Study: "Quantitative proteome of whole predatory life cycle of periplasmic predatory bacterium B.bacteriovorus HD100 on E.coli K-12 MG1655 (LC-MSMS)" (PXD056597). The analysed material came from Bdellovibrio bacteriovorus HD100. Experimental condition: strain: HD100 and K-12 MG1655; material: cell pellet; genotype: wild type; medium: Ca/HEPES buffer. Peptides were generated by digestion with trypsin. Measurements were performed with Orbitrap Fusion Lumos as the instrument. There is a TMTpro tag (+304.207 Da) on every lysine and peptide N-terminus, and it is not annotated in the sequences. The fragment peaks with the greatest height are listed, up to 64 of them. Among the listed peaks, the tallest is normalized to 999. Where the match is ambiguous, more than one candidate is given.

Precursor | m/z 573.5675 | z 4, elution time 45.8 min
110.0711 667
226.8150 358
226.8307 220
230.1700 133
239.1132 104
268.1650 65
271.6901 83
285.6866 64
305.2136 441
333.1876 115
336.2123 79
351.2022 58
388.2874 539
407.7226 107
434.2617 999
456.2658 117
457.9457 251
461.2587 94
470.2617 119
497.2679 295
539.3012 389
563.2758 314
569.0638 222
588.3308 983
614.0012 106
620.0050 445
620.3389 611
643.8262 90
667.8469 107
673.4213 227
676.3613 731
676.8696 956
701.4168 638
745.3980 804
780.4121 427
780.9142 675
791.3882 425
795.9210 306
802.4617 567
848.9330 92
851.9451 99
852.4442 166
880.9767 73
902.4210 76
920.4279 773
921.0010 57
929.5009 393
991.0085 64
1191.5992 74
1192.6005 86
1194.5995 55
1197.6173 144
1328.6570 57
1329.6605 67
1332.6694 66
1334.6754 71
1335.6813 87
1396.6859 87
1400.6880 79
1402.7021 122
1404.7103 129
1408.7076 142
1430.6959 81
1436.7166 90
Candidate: EPGLTHKEDLETGTR (prob. 99%)
Modified residues: only the fixed ones
Theoretical neutral mass: 2290.2414 Da
Precursor mass error: -0.2 ppm
Intensity explained: 63%
Protein's organism: Bdellovibrio bacteriovorus
Measured neutral mass: 2290.241 Da
Order not shown by the fragments: E1-P2, G13-R15
Peak assignments:
mz,ion
333.1876,y3 +GTR
563.2758,y5 +ET
676.3613,y6 +L
791.3882,y7 +D
920.4279,y8 +E
676.8696,y9++ +K
745.3980,y10++ +H
497.2679,y10+++
795.9210,y11++ +T
880.9767,y13++ +GL
588.3308,b3 +EPG
701.4168,b4 +L
802.4617,b5 +T
470.2617,b6++ +H
457.9457,b7+++ +K
539.3012,b9+++ +ED
620.0050,b11+++ +LE
902.4210,y8-H2O
461.2587,b6-H2O++
921.0010,b11-NH3++
673.4213,a4
569.0638,precursor-H2O++++
239.1132,int(TH)
268.1650,int(PGL)
110.0711,Imm-H
305.2136,tag ion
620.3389,b11+++ isotope